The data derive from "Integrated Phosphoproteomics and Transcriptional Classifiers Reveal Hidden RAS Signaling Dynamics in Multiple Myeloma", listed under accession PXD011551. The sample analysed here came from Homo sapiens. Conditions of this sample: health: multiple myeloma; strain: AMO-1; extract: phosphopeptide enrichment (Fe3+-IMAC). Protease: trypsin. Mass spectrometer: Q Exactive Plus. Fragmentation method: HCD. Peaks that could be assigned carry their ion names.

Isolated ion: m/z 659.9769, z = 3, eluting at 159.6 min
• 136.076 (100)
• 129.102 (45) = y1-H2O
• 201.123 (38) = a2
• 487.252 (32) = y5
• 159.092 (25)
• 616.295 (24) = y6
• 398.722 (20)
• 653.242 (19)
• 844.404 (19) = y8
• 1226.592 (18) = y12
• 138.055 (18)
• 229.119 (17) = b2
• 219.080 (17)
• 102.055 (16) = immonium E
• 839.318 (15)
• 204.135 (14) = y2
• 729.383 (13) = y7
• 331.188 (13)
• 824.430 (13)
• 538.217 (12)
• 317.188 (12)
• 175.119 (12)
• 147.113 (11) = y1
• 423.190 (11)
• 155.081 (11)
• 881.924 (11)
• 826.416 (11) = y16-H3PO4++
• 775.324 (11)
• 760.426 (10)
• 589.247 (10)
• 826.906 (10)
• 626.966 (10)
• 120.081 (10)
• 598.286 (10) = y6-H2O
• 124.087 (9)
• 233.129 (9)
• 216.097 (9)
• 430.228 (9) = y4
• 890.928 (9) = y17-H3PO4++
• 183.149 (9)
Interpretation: VES(ph)DLKGPEVDIEGPEGK (confident, 99%)
Explained intensity: 41%
Protein match: Neuroblast differentiation-associated protein AHNAK (AHNAK, Q09666)
Residues: 4484-4501
Order taken from the database: V1-E2, S3-K6, G7-V10, P15-E16